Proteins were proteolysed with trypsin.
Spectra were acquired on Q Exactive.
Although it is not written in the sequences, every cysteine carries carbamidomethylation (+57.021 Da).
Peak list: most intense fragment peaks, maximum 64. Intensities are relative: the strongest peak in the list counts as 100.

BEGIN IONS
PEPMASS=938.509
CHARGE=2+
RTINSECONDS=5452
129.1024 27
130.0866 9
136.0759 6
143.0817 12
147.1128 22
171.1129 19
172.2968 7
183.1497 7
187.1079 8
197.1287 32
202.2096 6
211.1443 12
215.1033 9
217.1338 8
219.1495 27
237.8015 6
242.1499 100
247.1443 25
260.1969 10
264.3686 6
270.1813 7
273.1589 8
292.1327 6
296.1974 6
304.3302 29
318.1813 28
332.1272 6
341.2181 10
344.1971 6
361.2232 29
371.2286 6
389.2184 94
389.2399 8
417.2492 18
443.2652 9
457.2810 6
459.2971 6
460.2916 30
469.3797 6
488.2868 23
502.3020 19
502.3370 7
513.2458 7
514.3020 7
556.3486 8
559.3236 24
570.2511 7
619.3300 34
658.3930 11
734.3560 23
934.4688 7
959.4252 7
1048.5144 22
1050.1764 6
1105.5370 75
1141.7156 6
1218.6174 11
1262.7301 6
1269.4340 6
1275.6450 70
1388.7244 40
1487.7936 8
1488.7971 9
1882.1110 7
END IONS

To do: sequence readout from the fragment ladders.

At charge 2+, a precursor m/z of 938.509 gives a neutral mass of 1875.003 Da.

y-ion series, C-terminus onward, starting at 19.018 (water plus a proton):
y1 147.1128: +128.0950 = K
y2 260.1969: +113.0841 = L/I
y3 389.2399: +129.0430 = E
y5 619.3300: +230.0901 = tentatively E + T, or M + V, order unknown
y6 734.3560: +115.0260 = D
y8 934.4688: +200.1128 = tentatively L/I + S, or T + V, order unknown
y9 1048.5144: +114.0456 = N
y10 1105.5370: +57.0226 = G
y11 1218.6174: +113.0804 = L/I
y12 1275.6450: +57.0276 = G
y13 1388.7244: +113.0794 = L/I
How far from the last y ion to MH+? 487.29 = an unread stretch

b series, read from the N-terminus, starting from a proton (1.007):
b2 143.0817: +142.0744 = perhaps A + A
b3 242.1499: +99.0682 = V
b4 389.2184: +147.0685 = F
b5 488.2868: +99.0684 = V
b7 658.3930: +170.1062 = tentatively A + V, or G + L/I, order unknown

Result: <gap 142.0744>VFVLGLGN<gap 200.1128>D<gap 230.0901>ELK, incomplete where a mass is shown. Each L may be isoleucine.

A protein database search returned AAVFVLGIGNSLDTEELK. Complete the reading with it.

142.0744 Da is AA, whose residues add up to 142.074.
200.1128 Da is SL, whose residues add up to 200.116.
230.0901 Da is TE, whose residues add up to 230.090.
Whole peptide: calculated 1874.999 Da, measured 1875.003.

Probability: 99%
Marked peaks:
mz,ion
129.1024,y1-H2O
130.0866,y1-NH3
143.0817,b2
147.1128,y1
171.1129,internal-AV
219.1495,internal-VF-CO
242.1499,b3
247.1443,internal-VF
260.1969,y2
270.1813,internal-VLG
318.1813,internal-AVF
341.2181,internal-LGIG
361.2232,a4
371.2286,y3-H2O
389.2184,b4
389.2399,y3
417.2492,internal-AVFV
459.2971,internal-VFVL
460.2916,a5
488.2868,b5
619.3300,y5
658.3930,b7
734.3560,y6
934.4688,y8
1048.5144,y9
1105.5370,y10
1218.6174,y11
1275.6450,y12
1388.7244,y13